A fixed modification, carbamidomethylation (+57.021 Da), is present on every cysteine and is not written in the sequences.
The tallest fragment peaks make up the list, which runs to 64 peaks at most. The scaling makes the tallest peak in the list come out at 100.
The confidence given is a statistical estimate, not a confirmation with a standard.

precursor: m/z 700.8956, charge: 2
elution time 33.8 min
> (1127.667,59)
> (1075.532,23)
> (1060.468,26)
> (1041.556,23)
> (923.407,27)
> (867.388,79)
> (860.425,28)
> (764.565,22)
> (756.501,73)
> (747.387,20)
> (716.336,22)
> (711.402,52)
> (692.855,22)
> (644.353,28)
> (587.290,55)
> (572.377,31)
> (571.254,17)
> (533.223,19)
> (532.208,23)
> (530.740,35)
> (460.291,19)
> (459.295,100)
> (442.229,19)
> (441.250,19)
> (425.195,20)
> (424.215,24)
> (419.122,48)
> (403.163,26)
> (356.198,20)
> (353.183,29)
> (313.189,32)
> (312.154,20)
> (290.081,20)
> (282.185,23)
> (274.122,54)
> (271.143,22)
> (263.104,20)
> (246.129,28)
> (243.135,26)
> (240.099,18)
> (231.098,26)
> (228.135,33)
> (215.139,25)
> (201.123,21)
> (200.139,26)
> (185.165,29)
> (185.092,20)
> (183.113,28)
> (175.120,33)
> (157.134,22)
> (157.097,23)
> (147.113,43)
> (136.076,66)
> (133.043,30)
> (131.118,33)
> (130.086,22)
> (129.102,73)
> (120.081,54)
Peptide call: ICEEIAIIPSKK
ID confidence: very high
PTMs: only the fixed ones
Elemental formula: C62H109N15O19S
Calculated monoisotopic mass: 1399.7745 Da
Explained intensity: 37%
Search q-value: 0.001
Measured neutral mass: 1399.777 Da
Order taken from the database: P9-K11
Annotated peaks:
  147.113 y1+ +K
  459.295 y4+ +PSK
  572.377 y5+ +I
  756.501 y7+ +AI
  1127.667 y10+ +EEI
  644.353 y11++ +C
  274.122 b2+ +IC
  403.163 b3+ +E
  532.208 b4+ +E
  716.336 b6+ +IA
  129.102 y1-H2O+
  130.086 y1-NH3+
  246.129 a2+
  313.189 internal-PSK
  419.122 internal-CEE
  133.043 imm C(cam)

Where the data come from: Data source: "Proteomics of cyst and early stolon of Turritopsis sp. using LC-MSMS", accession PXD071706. Experimental condition: organism: Turritopsis sp; material: early stolon; treatment: mechanical injury. Digestion was done with trypsin. The mass spectrometer used was LTQ Orbitrap, with HCD as the fragmentation method.